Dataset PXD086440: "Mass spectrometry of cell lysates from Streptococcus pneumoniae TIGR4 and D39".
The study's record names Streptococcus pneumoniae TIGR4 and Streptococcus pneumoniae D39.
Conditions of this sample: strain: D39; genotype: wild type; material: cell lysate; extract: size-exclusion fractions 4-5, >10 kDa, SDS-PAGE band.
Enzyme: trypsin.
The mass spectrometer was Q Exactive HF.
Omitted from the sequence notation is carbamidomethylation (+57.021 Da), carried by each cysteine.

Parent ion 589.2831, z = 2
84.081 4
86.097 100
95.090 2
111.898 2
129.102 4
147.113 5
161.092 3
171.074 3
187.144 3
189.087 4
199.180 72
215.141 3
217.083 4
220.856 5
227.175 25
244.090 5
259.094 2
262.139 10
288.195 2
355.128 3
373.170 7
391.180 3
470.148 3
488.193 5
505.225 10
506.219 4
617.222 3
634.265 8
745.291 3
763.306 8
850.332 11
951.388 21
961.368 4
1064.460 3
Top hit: ILTSEENEDK [very high, 99%]
Elemental formula: C48H80N12O22
Monoisotopic mass: 1176.5510 Da
Matched intensity: 91%
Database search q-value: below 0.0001
Neutral mass: 1176.552 Da
Peak annotations:
ion	m/z
y1	147.113
y2	262.139
y3	391.180
y4	505.225
y5	634.265
y6	763.306
y7	850.332
y8	951.388
y9	1064.460
b2	227.175
y1-H2O	129.102
y3-H2O	373.170
y4-NH3	488.193
y6-H2O	745.291
a2	199.180
internal-TS-CO	161.092
internal-TS-H2O	171.074
internal-TS	189.087
internal-SE	217.083
internal-EN	244.090
internal-EE	259.094
imm(K-NH3)	84.081
imm(L/I)	86.097